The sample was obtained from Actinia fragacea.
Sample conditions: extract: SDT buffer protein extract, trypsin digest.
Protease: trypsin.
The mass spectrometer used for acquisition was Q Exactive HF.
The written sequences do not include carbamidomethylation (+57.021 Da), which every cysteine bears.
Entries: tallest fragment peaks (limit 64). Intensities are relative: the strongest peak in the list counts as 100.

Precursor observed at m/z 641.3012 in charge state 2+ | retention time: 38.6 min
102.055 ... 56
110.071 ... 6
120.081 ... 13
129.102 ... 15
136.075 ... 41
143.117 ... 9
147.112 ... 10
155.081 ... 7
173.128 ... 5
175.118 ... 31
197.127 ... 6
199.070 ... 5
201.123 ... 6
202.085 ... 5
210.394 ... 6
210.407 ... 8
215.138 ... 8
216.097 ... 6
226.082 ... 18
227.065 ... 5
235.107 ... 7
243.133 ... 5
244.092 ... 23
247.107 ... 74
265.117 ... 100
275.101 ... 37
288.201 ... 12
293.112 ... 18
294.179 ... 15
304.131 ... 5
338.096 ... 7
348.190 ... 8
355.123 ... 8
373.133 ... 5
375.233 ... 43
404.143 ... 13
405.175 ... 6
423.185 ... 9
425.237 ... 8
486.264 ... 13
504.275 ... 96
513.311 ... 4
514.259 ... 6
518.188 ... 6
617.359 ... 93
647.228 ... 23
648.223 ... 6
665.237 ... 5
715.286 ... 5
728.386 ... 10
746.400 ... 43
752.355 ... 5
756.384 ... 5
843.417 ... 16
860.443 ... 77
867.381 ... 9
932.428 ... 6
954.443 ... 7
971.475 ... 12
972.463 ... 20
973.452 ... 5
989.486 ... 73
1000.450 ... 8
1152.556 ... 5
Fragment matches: 175.118 y1 +R, 288.201 y2 +L, 375.233 y3 +S, 504.275 y4 +E, 617.359 y5 +I, 746.400 y6 +E, 860.443 y7 +N, 989.486 y8 +E, 1152.556 y9 +Y, 293.112 b2 +EY, 665.237 b5 +ENE, 486.264 y4-H2O, 728.386 y6-H2O, 843.417 y7-NH3, 971.475 y8-H2O, 972.463 y8-NH3, 275.101 b2-H2O, 404.143 b3-H2O, 518.188 b4-H2O, 647.228 b5-H2O, 102.055 a1, 265.117 a2, 173.128 int. SL-CO, 201.123 int. SL, 215.138 int. EI-CO, 216.097 int. EN-CO, 226.082 int. EN-H2O, 243.133 int. EI, 244.092 int. EN, 355.123 int. ENE-H2O, 373.133 int. ENE, 136.075 imm(Y)
Possible peptides:
#1 EYENEIESLR 99%
PTMs: none | Matched intensity: 76% | Bond coverage: 9 of 9 | Neutral mass: 1280.588 Da